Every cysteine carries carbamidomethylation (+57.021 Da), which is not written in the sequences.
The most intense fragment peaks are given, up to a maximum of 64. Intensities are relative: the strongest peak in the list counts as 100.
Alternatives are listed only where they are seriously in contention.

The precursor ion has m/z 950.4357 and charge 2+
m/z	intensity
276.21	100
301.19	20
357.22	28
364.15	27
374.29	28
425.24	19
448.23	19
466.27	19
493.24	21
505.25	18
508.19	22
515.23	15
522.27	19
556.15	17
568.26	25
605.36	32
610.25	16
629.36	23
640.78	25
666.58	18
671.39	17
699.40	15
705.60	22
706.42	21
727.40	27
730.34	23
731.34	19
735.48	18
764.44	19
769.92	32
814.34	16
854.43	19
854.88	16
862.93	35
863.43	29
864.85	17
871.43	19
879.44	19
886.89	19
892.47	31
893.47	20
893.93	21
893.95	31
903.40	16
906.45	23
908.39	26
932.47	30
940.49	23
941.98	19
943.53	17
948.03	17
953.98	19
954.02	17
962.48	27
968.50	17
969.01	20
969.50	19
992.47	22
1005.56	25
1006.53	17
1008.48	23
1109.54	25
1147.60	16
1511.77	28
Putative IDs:
1. LCDSGSQFLEGTTDITR (confidence 99%)
Mods: only the fixed ones
Chemical formula: C78H126N22O31S
Theoretical neutral mass: 1898.8680 Da
Precursor error: -5.9 ppm
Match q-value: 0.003
Neutral mass: 1898.857 Da
Peptide ends: one end was not made by the enzyme
Assignments:
276.21  y2
605.36  y5
892.47  y8
893.95  y16²⁺
1511.77  y14
1109.54  a10
1005.56  y9
730.34  b7-H2O
1008.48  b9
706.42  y6
893.47  y8 13C
448.23  a4
505.25  a5
1006.53  y9 13C
515.23  b5-H2O

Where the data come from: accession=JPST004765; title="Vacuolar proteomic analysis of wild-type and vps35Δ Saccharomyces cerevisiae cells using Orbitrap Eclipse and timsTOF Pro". The sample was obtained from Saccharomyces cerevisiae. The sample: strain: BY4741; material: isolated vacuoles; genotype: wild type; time: stationary phase. Protease: trypsin. MS2 resolution: low (0.5 m/z tolerance).